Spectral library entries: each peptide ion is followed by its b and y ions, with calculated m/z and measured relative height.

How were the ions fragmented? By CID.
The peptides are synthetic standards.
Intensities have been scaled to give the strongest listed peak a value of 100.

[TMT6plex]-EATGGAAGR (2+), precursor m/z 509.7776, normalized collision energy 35
175.119,44% <y1>
187.611,4% <y4++>
216.122,7% <y5++>
232.140,7% <y2>
244.632,4% <y6++>
303.178,4% <y3>
330.675,19% <y8++>
359.213,31% <b1>
374.215,9% <y4>
430.250,29% <b2>
431.236,43% <y5>
488.258,100% <y6>
531.298,7% <b3>
588.319,13% <b4>
589.305,16% <y7>
645.341,19% <b5>
660.342,43% <y8>
716.378,36% <b6>
787.415,39% <b7>
844.436,49% <b8>

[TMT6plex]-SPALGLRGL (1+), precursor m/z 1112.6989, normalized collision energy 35
317.202,5% <b1>
345.224,2% <y3>
458.309,2% <y4>
485.292,28% <b3>
515.330,7% <y5>
598.376,43% <b4>
628.414,9% <y6>
655.398,41% <b5>
699.451,3% <y7>
768.482,45% <b6>
796.504,47% <y8>
924.583,100% <b7>
981.604,31% <b8>

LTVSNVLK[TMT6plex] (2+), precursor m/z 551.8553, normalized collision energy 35
215.139,1% <b2>
376.276,47% <y1>
401.239,4% <b4>
444.789,9% <y6++>
489.360,100% <y2>
495.313,2% <y7++>
515.282,6% <b5>
588.428,13% <y3>
614.351,25% <b6>
702.471,12% <y4>
727.435,8% <b7>
789.503,13% <y5>
888.572,2% <y6>

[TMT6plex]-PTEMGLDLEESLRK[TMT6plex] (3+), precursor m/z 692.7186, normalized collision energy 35
323.234,1% <y3++>
366.750,19% <y4++>
376.276,37% <y1>
428.271,4% <b2>
431.271,46% <y5++>
495.793,3% <y6++>
532.377,3% <y2>
552.335,100% <y7++>
557.313,31% <b3>
609.848,9% <y8++>
645.461,3% <y3>
666.390,9% <y9++>
732.493,6% <y4>
745.375,17% <b5>
760.421,46% <y11++>
824.943,11% <y12++>
850.940,24% <b13++>
858.459,16% <b6>
861.536,9% <y5>
875.466,20% <y13++>
973.486,77% <b7>
990.578,4% <y6>
1086.570,9% <b8>
1103.662,7% <y7>
1215.613,13% <b9>
1218.689,4% <y8>
1344.655,6% <b10>

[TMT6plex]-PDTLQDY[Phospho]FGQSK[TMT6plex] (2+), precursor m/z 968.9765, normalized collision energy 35
376.276,21% <y1>
442.250,76% <b2>
463.308,20% <y2>
543.298,18% <b3>
591.366,5% <y3>
648.388,19% <y4>
656.382,24% <b4>
784.440,23% <b5>
795.456,15% <y5>
805.869,2% <y11++>
899.467,100% <b6>
1038.486,70% <y6>
1142.497,8% <b7>
1153.513,18% <y7>
1289.565,11% <b8>
1346.587,6% <b9>
1394.656,14% <y9>
1474.645,11% <b10>
1495.703,39% <y10>
1561.677,5% <b11>
1610.730,6% <y11>

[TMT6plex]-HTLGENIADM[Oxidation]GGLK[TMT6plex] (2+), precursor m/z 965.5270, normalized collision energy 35
367.229,10% <b1>
376.276,20% <y1>
581.361,10% <b3>
603.403,10% <y4>
750.438,60% <y5>
767.425,20% <b5>
881.468,20% <b6>
936.502,20% <y7>
994.552,20% <b7>
1065.589,10% <b8>
1163.629,20% <y9>
1180.616,100% <b9>
1349.693,20% <y11>
1554.778,10% <b13>
1563.825,10% <y13>

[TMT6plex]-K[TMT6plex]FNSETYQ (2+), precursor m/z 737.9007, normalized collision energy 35
310.140,5% <y2>
411.187,2% <y3>
468.289,7% <b4++>
532.811,29% <b5++>
583.335,57% <b6++>
587.428,10% <b1>
627.262,1% <y5>
664.866,100% <b7++>
848.539,4% <b3>
935.571,3% <b4>
1064.614,10% <b5>
1165.662,11% <b6>
1328.725,6% <b7>

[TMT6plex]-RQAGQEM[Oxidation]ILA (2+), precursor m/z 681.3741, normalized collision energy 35
450.248,20% <b6++>
523.766,40% <b7++>
580.308,60% <b8++>
636.850,100% <b9++>

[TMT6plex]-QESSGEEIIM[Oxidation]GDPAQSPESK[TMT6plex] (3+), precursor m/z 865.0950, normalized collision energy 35
296.679,6% <y3++>
345.205,9% <y4++>
358.229,3% <b1>
376.276,26% <y1>
388.721,3% <y5++>
463.308,14% <y2>
487.271,3% <b2>
488.269,9% <y7++>
536.795,69% <y8++>
574.303,11% <b3>
592.350,9% <y3>
594.309,6% <y9++>
622.820,11% <y10++>
661.335,11% <b4>
689.403,100% <y4>
696.337,14% <y11++>
718.357,11% <b5>
752.879,23% <y12++>
776.435,97% <y5>
847.399,66% <b6>
904.494,17% <y6>
938.464,9% <y15++>
966.975,6% <y16++>
975.531,11% <y7>
976.442,20% <b7>
1010.491,3% <y17++>
1054.007,6% <y18++>
1072.584,46% <y8>
1089.526,40% <b8>
1118.528,6% <y19++>
1187.611,9% <y9>
1202.610,37% <b9>
1244.632,11% <y10>
1349.646,20% <b10>
1391.667,3% <y11>
1521.694,43% <b12>
1689.784,3% <b14>

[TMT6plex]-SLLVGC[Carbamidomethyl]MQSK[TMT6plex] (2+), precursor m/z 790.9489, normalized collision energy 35
317.202,18% <b1>
376.276,22% <y1>
430.286,41% <b2>
441.722,3% <y5++>
463.308,17% <y2>
543.370,79% <b3>
591.366,12% <y3>
632.851,3% <y9++>
642.439,58% <b4>
699.460,14% <b5>
722.407,17% <y4>
859.491,12% <b6>
882.438,14% <y5>
939.459,100% <y6>
990.531,7% <b7>
1038.527,50% <y7>
1118.590,9% <b8>
1151.611,22% <y8>
1205.622,7% <b9>
1264.695,10% <y9>

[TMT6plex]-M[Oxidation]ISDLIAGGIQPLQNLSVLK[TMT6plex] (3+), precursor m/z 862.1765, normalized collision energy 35
376.276,80% <y1>
377.206,10% <b1>
489.360,76% <y2>
490.290,25% <b2>
515.827,2% <y7++>
572.369,12% <y8++>
577.322,8% <b3>
588.428,20% <y3>
620.895,76% <y9++>
675.460,83% <y4>
684.924,29% <y10++>
692.349,14% <b4>
741.466,15% <y11++>
769.977,22% <y12++>
788.544,27% <y5>
798.488,17% <y13++>
805.433,27% <b5>
834.006,100% <y14++>
890.548,10% <y15++>
902.587,25% <y6>
918.517,34% <b6>
947.090,7% <y16++>
989.554,54% <b7>
1004.604,5% <y17++>
1030.646,10% <y7>
1046.575,19% <b8>
1048.120,22% <y18++>
1103.597,32% <b9>
1104.662,54% <y19++>
1143.730,7% <y8>
1216.681,29% <b10>
1240.783,90% <y9>
1344.740,58% <b11>
1368.841,10% <y10>
1554.876,3% <b13>

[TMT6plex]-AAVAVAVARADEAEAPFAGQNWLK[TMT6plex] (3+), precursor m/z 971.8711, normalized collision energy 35
301.207,5% <b1>
372.244,13% <b2>
376.276,25% <y1>
471.313,16% <b3>
489.360,20% <y2>
519.835,9% <b9++>
523.303,1% <y7++>
542.350,14% <b4>
555.353,5% <b10++>
596.837,1% <y8++>
612.867,72% <b11++>
641.418,13% <b5>
645.364,20% <y9++>
675.439,19% <y3>
677.388,25% <b12++>
680.882,3% <y10++>
712.456,25% <b6>
745.404,2% <y11++>
777.428,100% <b14++>
789.482,21% <y4>
811.524,11% <b7>
812.946,65% <b15++>
861.473,11% <b16++>
882.561,7% <b8>
902.957,2% <y14++>
917.541,10% <y5>
935.007,33% <b17++>
938.476,3% <y15++>
974.562,6% <y6>
999.036,5% <b19++>
1016.526,3% <y16++>
1038.662,3% <b9>
1045.599,16% <y7>
1052.045,4% <y17++>
1063.066,18% <b20++>
1101.579,5% <y18++>
1109.699,2% <b10>
1120.087,22% <b21++>
1137.097,18% <y19++>
1186.632,14% <y20++>
1192.668,5% <y8>
1213.127,25% <b22++>
1222.150,39% <y21++>
1224.726,7% <b11>
1269.669,20% <b23++>
1271.684,24% <y22++>
1289.720,52% <y9>
1307.203,27% <y23++>
1353.769,4% <b12>
1360.757,29% <y10>
1424.806,4% <b13>
1489.800,4% <y11>
1553.849,13% <b14>
1560.837,11% <y12>
1624.886,29% <b15>
1689.880,20% <y13>
1869.007,2% <b17>
1875.944,3% <y15>
1940.044,2% <b18>

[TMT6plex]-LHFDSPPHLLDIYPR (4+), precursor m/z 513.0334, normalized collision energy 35
175.119,2% <y1>
240.660,7% <b2++>
272.172,4% <y2>
314.194,6% <b3++>
332.177,1% <y5++>
342.863,2% <y8+++>
343.254,7% <b1>
371.708,27% <b4++>
387.540,100% <b8+++>
407.564,3% <y10+++>
415.224,9% <b5++>
425.235,90% <b9+++>
435.235,16% <y3>
436.575,8% <y11+++>
445.261,15% <y7++>
463.750,35% <b6++>
474.917,4% <y12+++>
480.313,38% <b2>
501.272,65% <b11+++>
523.940,8% <y13+++>
538.966,5% <b12+++>
548.319,28% <y4>
562.317,5% <y9++>
569.626,2% <y14+++>
580.806,70% <b8++>
593.321,1% <b13+++>
610.843,23% <y10++>
625.672,2% <b14+++>
627.382,2% <b3>
637.348,5% <b9++>
654.359,38% <y11++>
663.346,55% <y5>
711.872,21% <y12++>
742.409,5% <b4>
751.404,5% <b11++>
776.430,45% <y6>
785.407,10% <y13++>
807.946,2% <b12++>
829.441,3% <b5>
889.514,9% <y7>
1123.626,2% <y9>